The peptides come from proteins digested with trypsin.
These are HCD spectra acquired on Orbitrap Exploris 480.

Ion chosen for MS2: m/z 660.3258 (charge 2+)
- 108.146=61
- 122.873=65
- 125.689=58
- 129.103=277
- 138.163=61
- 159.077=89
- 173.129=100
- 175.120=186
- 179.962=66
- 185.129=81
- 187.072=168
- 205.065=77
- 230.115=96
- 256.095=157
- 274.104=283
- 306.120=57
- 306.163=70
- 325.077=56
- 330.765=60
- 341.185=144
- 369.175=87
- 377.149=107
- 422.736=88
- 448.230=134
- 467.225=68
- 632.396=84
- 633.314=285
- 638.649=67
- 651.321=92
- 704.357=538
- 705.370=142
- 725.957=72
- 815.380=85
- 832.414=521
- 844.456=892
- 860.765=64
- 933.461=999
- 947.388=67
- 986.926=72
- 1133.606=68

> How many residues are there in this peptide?
It has 13 residues.

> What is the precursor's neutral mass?
The value is 1318.637 Da, the product of (m/z − 1.00728) and 2.

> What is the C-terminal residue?
Arginine, R.

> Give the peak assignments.
159.077 = a2+ | 175.120 = y1+ | 187.072 = b2+ | 230.115 = int(TQ) | 256.095 = b3-H2O+ | 274.104 = b3+ | 306.163 = y2+ | 369.175 = b4-H2O+ | 448.230 = y4+ | 467.225 = y9++ | 633.314 = y6+ | 651.321 = parent-H2O++ | 704.357 = y7+ | 815.380 = y8-NH3+ | 832.414 = y8+ | 933.461 = y9+

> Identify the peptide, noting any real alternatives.
GESITQANAAAMR, secure

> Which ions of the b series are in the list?
b2 and b3.